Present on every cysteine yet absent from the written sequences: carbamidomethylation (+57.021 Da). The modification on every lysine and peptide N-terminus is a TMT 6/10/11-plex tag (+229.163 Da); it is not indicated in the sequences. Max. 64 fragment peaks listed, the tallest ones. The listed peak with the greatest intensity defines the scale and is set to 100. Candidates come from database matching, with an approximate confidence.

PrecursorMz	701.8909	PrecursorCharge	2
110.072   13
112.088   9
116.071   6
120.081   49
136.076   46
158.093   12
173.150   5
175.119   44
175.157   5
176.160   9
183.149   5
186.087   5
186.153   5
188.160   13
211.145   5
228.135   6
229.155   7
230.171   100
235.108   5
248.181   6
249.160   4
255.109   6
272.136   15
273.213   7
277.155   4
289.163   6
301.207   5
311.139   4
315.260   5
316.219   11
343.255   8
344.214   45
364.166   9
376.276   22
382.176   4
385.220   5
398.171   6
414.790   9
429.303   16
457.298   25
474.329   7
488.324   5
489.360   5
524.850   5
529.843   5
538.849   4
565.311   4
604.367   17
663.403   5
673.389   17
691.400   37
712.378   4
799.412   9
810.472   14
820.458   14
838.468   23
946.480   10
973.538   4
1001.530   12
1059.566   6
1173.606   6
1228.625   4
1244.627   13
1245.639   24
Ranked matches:
#1 NIFSFYLNR (high)
Molecular formula: C64[13C]4H100N15[15N]O16
Theoretical neutral mass: 1401.7608 Da
Intensity explained: 73%
Backbone bonds with an ion: 8 of 8
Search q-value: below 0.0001
Identified fragments:
112.088,immonium R-NH3
120.081,immonium F
136.076,immonium Y
158.093,y1-NH3
175.119,y1
228.135,internal-LN
230.171,whole tag
235.108,internal-FS
249.160,internal-YL-CO
272.136,y2-NH3
277.155,internal-YL
289.163,y2
311.139,internal-FY
316.219,a1
344.214,b1
364.166,internal-FSF-H2O
382.176,internal-FSF
385.220,y3-NH3
398.171,internal-SFY
429.303,a2
457.298,b2
565.311,y4
604.367,b3
663.403,a4
673.389,b4-H2O
691.400,b4
712.378,y5
799.412,y6
810.472,a5
820.458,b5-H2O
838.468,b5
946.480,y7
973.538,a6
1001.530,b6
1059.566,y8

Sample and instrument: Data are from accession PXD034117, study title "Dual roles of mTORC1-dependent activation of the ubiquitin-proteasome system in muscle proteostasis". Sampled organism(s): Mus musculus. The digestion used trypsin. Analysis was carried out on Q Exactive HF.